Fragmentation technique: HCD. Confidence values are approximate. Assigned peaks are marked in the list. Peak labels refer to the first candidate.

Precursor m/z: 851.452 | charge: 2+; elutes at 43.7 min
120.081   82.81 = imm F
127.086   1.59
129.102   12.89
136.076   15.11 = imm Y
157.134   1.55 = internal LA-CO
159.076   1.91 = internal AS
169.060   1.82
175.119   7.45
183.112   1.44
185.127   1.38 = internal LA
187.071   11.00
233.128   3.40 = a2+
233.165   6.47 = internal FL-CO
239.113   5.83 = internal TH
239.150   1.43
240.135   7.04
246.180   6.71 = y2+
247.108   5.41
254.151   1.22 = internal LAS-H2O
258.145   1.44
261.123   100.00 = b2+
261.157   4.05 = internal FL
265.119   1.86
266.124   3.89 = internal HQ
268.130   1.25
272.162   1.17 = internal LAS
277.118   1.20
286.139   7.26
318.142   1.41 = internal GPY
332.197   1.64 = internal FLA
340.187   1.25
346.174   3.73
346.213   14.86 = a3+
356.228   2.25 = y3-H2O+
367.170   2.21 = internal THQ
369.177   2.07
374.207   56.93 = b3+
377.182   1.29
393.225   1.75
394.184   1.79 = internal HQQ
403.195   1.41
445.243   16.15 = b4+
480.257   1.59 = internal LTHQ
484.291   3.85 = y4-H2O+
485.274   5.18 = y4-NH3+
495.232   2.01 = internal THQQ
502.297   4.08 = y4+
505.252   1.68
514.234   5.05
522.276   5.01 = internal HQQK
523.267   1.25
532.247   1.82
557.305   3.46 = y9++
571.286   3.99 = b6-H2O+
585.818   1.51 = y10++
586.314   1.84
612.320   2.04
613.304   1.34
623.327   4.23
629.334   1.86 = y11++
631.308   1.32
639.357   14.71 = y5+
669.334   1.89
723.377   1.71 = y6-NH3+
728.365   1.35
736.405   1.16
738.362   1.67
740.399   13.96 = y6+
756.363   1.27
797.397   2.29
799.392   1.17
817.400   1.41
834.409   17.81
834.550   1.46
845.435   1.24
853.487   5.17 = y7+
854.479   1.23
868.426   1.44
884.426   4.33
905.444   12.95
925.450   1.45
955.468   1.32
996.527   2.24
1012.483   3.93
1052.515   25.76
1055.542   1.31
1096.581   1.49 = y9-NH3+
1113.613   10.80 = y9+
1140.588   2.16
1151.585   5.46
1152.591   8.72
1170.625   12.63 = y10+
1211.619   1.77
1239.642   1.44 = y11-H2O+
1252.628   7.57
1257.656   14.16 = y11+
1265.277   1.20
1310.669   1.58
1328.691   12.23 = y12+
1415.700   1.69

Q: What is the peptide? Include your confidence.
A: (+42.01)-AFLASGPYLTHQQKV
P(correct): 0.99